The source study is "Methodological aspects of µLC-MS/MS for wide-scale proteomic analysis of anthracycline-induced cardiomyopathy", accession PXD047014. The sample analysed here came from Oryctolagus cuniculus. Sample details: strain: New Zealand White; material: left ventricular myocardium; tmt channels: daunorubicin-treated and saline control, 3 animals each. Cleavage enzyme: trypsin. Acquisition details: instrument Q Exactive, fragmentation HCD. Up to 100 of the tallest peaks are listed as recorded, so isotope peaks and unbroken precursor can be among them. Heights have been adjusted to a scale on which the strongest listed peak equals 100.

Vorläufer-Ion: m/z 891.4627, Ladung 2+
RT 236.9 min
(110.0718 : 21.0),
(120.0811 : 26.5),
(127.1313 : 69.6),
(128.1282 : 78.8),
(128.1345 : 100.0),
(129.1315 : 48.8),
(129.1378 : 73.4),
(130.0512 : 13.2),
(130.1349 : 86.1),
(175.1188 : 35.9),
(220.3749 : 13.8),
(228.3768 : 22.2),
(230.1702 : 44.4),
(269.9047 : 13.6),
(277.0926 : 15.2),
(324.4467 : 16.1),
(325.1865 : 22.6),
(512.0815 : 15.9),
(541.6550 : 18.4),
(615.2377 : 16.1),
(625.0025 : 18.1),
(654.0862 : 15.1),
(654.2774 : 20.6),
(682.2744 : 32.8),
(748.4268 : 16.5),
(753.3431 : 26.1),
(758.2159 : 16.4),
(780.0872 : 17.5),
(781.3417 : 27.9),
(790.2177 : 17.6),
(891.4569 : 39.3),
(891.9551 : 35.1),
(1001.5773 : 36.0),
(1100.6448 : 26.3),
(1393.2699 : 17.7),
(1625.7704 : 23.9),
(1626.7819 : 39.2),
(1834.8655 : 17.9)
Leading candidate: [TMT6plex]-C[Methylthio]ESSVPGVAFELLR
Certainty: probable
Modifications: a TMT 6/10/11-plex tag on the N-terminus and methylthio (MMTS) blocking on C1; Precursor error: +3.0 ppm; Intensity explained: 69%; Backbone bonds with an ion: 3 of 13; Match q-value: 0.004; Protein: Alpha-1-B glycoprotein (A1BG, G1SYM4)
Interpreted peaks: y1 (175.1188), y9 (1001.5773), y10 (1100.6448), b4 (682.2744), b5 (781.3417), a4 (654.2774), a5 (753.3431), precursor^2+ (891.4569), int(PGVA) (325.1865), imm(F) (120.0811), cleaved tag (230.1702), reporter ion (127.1313), reporter ion (128.1282), reporter ion (128.1345), reporter ion (129.1315), reporter ion (129.1378), reporter ion (130.1349), precursor^2+ isotope (891.9551)